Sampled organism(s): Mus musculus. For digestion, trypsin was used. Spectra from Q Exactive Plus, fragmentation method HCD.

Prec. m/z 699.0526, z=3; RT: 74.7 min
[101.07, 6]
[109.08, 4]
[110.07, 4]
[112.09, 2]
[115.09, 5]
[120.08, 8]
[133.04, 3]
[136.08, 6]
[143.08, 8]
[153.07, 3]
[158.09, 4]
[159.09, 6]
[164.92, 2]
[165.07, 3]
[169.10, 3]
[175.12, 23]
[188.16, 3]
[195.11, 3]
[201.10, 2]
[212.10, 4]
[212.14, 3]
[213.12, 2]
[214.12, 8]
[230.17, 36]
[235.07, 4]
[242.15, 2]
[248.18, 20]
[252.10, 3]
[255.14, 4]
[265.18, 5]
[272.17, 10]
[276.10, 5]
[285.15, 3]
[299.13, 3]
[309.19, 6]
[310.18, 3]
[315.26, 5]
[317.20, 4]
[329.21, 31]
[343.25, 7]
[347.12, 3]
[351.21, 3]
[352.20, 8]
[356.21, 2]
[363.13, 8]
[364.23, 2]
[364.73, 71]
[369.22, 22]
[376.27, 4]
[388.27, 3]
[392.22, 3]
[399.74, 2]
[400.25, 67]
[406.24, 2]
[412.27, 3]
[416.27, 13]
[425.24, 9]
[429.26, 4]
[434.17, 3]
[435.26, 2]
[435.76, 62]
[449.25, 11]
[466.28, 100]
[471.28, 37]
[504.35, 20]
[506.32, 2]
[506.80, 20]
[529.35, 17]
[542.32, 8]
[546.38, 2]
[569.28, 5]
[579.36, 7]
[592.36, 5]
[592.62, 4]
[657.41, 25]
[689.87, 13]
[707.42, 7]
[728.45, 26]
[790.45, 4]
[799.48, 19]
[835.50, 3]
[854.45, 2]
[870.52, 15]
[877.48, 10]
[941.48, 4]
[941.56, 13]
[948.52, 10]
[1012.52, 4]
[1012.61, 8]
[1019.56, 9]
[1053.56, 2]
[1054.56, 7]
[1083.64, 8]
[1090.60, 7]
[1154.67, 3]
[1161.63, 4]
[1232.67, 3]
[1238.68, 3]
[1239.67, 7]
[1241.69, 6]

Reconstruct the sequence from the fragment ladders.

At charge 3+, a precursor m/z of 699.0526 gives a neutral mass of 2094.136 Da.

From the C-terminus, the y series, with water plus one proton (19.018) as its origin:
y1 175.12: +156.10 = R
y2 272.17: +97.05 = P
y3 369.22: +97.05 = P
y4 466.28: +97.06 = P
y5 579.36: +113.08 = L/I
y6 707.42: +128.06 = Q
y7 854.45: +147.03 = M(+15.99)
y8 941.48: +87.03 = S
y9 1012.52: +71.04 = A
Interval from the last y ion to the full peptide (MH+): 1082.62 = residues not identified by this step

Beginning at a proton (1.007), read the b ions from the N-terminus:
b1 317.20: +316.19 = S with the terminal +229.16
b2 416.27: +99.07 = V
b3 529.35: +113.08 = L/I
b4 657.41: +128.06 = Q
b5 728.45: +71.04 = A
b6 799.48: +71.03 = A
b7 870.52: +71.04 = A
b8 941.56: +71.04 = A
b10 1083.64: +142.08 = a mass that would fit A + A
b11 1154.67: +71.03 = A
b12 1241.69: +87.02 = S

Putting the steps together: (tmt)-SVLQAAAA[gap 142.08]ASM(ox)QLPPPR. This is not a full sequence. L = Leu or Ile.

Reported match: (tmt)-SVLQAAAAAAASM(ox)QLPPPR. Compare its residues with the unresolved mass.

142.08 Da is AA, whose residues add up to 142.074.
Whole peptide: calculated 2094.146 Da, measured 2094.136.

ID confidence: 99%
Annotated peaks: 101.07 -> Q immonium, 112.09 -> R-NH3 immonium, 158.09 -> y1-NH3+, 175.12 -> y1+, 214.12 -> internal AAA, 230.17 -> whole tag, 255.14 -> y2-NH3+, 272.17 -> y2+, 285.15 -> internal AAAA, 317.20 -> b1+, 351.21 -> y3-H2O+, 352.20 -> y3-NH3+, 363.13 -> internal SM(ox)Q, 369.22 -> y3+, 388.27 -> a2+, 416.27 -> b2+, 434.17 -> internal ASM(ox)Q, 449.25 -> y4-NH3+, 466.28 -> y4+, 529.35 -> b3+, 569.28 -> y11-NH3++, 579.36 -> y5+, 657.41 -> b4+, 707.42 -> y6+, 728.45 -> b5+, 790.45 -> y7-CH4SO+, 799.48 -> b6+, 854.45 -> y7+, 870.52 -> b7+, 877.48 -> y8-CH4SO+, 941.48 -> y8+, 941.56 -> b8+, 948.52 -> y9-CH4SO+, 1012.52 -> y9+, 1019.56 -> y10-CH4SO+, 1083.64 -> b10+, 1090.60 -> y11-CH4SO+, 1154.67 -> b11+, 1161.63 -> y12-CH4SO+, 1232.67 -> y13-CH4SO+, 1241.69 -> b12+